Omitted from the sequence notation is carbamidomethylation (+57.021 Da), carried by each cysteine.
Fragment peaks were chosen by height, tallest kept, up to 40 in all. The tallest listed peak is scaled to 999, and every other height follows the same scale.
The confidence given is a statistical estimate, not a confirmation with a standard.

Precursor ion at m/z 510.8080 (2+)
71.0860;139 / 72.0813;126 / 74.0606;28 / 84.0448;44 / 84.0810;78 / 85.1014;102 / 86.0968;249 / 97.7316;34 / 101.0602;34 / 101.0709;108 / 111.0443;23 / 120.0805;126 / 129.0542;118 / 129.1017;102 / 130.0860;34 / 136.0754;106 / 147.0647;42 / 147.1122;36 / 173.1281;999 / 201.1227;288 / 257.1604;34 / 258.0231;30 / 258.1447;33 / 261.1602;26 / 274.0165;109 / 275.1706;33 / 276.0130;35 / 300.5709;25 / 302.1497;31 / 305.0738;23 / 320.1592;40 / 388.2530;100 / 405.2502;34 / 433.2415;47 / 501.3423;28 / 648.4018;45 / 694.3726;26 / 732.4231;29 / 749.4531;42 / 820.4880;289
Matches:
1) TVATFILQK [99%]
Modified residues: none; Chemical formula: C48H81N11O13; Theoretical neutral mass: 1019.6015 Da; Mass error: -0.1 ppm; Intensity explained: 77%; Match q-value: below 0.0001; Protein's organism: Homo sapiens; Neutral mass: 1019.601 Da
Ions assigned: 147.1122 y1+, 275.1706 y2+, 388.2530 y3+, 501.3423 y4+, 648.4018 y5+, 749.4531 y6+, 820.4880 y7+, 201.1227 b2+, 129.1017 y1-H2O+, 130.0860 y1-NH3+, 257.1604 y2-H2O+, 258.1447 y2-NH3+, 732.4231 y6-NH3+, 74.0606 a1+, 173.1281 a2+, 261.1602 internal FI, 302.1497 internal ATF-H2O, 320.1592 internal ATF, 433.2415 internal ATFI, 72.0813 immonium V, 84.0448 immonium Q-NH3, 84.0810 immonium K-NH3, 86.0968 immonium L/I, 101.0709 immonium Q, 120.0805 immonium F

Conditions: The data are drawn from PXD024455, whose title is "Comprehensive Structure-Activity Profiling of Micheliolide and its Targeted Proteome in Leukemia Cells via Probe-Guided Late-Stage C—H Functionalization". Source organism: Homo sapiens. The peptides come from proteins digested with trypsin. Instrument: Q Exactive Plus; fragmentation: HCD.